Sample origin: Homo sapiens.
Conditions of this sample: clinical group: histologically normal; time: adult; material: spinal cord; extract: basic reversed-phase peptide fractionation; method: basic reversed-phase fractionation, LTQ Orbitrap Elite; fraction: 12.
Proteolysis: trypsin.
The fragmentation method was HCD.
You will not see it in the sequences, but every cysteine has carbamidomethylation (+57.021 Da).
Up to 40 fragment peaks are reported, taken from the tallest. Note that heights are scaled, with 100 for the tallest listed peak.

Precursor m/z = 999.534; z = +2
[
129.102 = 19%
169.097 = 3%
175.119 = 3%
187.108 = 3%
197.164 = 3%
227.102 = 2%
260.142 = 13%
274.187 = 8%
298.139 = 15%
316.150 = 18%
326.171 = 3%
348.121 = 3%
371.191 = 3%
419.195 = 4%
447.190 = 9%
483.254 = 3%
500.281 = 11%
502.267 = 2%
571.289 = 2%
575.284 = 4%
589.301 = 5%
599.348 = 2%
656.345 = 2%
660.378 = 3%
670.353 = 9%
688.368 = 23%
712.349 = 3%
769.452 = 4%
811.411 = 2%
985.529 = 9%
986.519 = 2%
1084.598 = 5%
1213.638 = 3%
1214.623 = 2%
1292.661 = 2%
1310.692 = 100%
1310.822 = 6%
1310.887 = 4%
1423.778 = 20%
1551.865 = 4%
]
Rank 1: VSEMKLPEVSEVAVPEVR, probability 99%
Mods: none | Chemical formula: C87H148N22O29S | Monoisotopic mass: 1997.0503 Da | Intensity explained: 84% | Bond coverage: 13 of 17 | Measured neutral mass: 1997.053 Da
Marked peaks: b2-H2O 169.097 | y1 175.119 | b2 187.108 | int PE 227.102 | int MK 260.142 | y2 274.187 | b3-H2O 298.139 | b3 316.150 | int PEV 326.171 | int SEM 348.121 | a4 419.195 | b4 447.190 | y4-NH3 483.254 | y4 500.281 | int EMKL 502.267 | b5 575.284 | y5 599.348 | a6 660.378 | b6-H2O 670.353 | b6 688.368 | y7 769.452 | y9 985.529 | y10 1084.598 | y11 1213.638 | y12 1310.692 | y13 1423.778 | y14 1551.865